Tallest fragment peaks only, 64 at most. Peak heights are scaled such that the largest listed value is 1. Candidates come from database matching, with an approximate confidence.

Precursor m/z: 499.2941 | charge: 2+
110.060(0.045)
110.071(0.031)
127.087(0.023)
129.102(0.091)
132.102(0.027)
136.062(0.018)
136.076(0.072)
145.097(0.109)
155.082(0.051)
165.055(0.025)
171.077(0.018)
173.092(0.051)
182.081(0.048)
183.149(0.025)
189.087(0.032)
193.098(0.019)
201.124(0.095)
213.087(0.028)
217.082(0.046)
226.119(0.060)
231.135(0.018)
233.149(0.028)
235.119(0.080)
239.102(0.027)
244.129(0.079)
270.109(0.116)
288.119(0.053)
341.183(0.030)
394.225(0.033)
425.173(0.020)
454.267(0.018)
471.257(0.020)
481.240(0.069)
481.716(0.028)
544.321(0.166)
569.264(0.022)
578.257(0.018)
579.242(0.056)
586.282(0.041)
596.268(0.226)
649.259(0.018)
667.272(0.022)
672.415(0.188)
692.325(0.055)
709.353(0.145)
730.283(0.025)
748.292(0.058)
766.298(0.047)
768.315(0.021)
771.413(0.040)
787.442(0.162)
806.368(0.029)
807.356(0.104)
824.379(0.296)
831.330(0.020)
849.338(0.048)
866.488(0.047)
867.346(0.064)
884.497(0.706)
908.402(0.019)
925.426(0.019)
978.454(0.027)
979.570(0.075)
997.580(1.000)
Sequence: LPDKGAQRL (confident, 99%)
Calculated monoisotopic mass: 996.5716 Da | Precursor error: +2.0 ppm | Explained intensity: 45% | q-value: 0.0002 | From protein: Pro-interleukin-16 (IL16, Q14005) | Protein positions: 854-862
Explained peaks:
* 132.102 = y1
* 183.149 = a2
* 341.183 = int(PDK)
* 394.225 = y7++
* 454.267 = b4
* 544.321 = y5
* 672.415 = y6
* 787.442 = y7
* 866.488 = b8
* 884.497 = y8
* 997.580 = precursor
Looks chimeric with: ATDIDKNGY (2+), giving b2 173.092, y1 182.081, y2 239.102, b3 288.119, y4 481.240, y5 596.268, y6 709.353, y7 824.379, y8 925.426

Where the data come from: The biological source of the sample is Homo sapiens. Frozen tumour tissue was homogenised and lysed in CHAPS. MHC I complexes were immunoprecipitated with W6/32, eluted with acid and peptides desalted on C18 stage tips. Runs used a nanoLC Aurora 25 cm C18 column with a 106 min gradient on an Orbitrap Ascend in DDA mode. Sample details: material: primary tumor tissue (rectum); clinical group: rectum adenocarcinoma; extract: HLA class I peptides (W6/32 immunoprecipitation). The peptides under study were measured in the absence of a protease digestion step. Acquired on Orbitrap Ascend.